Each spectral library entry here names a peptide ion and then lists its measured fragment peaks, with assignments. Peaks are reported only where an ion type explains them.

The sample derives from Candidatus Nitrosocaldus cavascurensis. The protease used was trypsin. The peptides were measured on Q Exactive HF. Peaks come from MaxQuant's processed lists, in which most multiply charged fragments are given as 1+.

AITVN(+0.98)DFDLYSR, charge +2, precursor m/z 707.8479
157.133 ... 71 <a2>
173.128 ... 50 <int. TV-28>
175.119 ... 8 <y1>
183.113 ... 3 <int. TV-18>
185.128 ... 46 <b2>
201.123 ... 16 <int. TV>
215.139 ... 4 <int. IT>
262.151 ... 9 <y2>
268.165 ... 34 <b3-18>
286.175 ... 35 <b3>
316.150 ... 3 <int. TVN(+0.98)>
367.234 ... 8 <b4-18>
408.186 ... 2 <y3-17>
425.213 ... 8 <y3>
493.155 ... 3 <int. N(+0.98)DFD>
538.297 ... 27 <y4>
565.261 ... 2 <y9(2+)>
653.323 ... 14 <y5>
800.392 ... 38 <y6>
915.419 ... 35 <y7>
1012.427 ... 9 <y8-18>
1030.448 ... 100 <y8>
1129.517 ... 32 <y9>
1230.568 ... 43 <y10>
Confidence in the match: 0.99

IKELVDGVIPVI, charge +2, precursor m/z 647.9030
132.102 ... 20 <y1>
231.170 ... 12 <y2>
272.124 ... 6 <int. VDG>
328.223 ... 100 <y3>
371.228 ... 5 <b3>
484.313 ... 9 <b4>
532.822 ... 5 <b10(2+)>
583.383 ... 5 <b5>
755.426 ... 12 <b7>
826.502 ... 7 <a8>
854.498 ... 70 <b8>
967.580 ... 71 <b9>
Confidence in the match: 0.99

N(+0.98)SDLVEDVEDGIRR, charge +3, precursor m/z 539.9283
175.071 ... 10 <a2>
175.119 ... 11 <y1>
185.055 ... 8 <b2-18>
201.123 ... 9 <int. DL-28>
203.066 ... 12 <b2>
229.118 ... 8 <int. DL>
300.082 ... 19 <b3-18>
318.093 ... 25 <b3>
344.144 ... 4 <int. VED>
403.182 ... 4 <a4>
431.176 ... 6 <b4>
501.326 ... 31 <y4>
844.463 ... 32 <y7>
959.490 ... 23 <y8>
1070.522 ... 11 <y9-18>
1088.532 ... 67 <y9>
1187.599 ... 100 <y10>
1300.684 ... 45 <y11>
1415.710 ... 47 <y12>
1502.742 ... 10 <y13>
Confidence in the match: 0.98